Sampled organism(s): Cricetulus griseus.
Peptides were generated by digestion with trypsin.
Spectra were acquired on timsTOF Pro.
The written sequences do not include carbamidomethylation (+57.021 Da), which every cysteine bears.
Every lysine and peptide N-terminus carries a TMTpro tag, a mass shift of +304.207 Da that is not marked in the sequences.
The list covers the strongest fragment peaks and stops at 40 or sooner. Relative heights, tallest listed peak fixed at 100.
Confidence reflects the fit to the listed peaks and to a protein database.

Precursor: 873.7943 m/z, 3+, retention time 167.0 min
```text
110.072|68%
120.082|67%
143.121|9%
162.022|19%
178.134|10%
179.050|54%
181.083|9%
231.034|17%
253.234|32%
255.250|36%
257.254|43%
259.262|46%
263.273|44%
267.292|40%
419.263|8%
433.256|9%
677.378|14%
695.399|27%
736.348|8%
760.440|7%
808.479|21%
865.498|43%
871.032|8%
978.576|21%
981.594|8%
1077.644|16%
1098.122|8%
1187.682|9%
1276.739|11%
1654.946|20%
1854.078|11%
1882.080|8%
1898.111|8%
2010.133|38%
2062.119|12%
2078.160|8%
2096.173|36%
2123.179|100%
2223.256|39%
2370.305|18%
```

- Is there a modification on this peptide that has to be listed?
  No, none.

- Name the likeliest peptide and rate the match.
  - STTTIGLVQALGAHLNQNVFAC (90%)

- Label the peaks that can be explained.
  110.07 = immonium H, 120.08 = immonium F, 179.05 = y1, 677.38 = b4-H2O, 695.40 = b4, 808.48 = b5, 865.50 = b6, 978.58 = b7, 1077.64 = b8, 1187.68 = b9-H2O, 1276.74 = b10, 1654.95 = b14, 1854.08 = a16, 1882.08 = b16, 2010.13 = b17, 2223.26 = b19, 2370.31 = b20

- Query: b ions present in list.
  b4, b5, b6, b7, b8, b10, b14, b16, b17, b19 and b20.

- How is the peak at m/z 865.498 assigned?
  m/z 865.498 is identified as b6, representing the first 6 residues (STTTIG), charge 1+.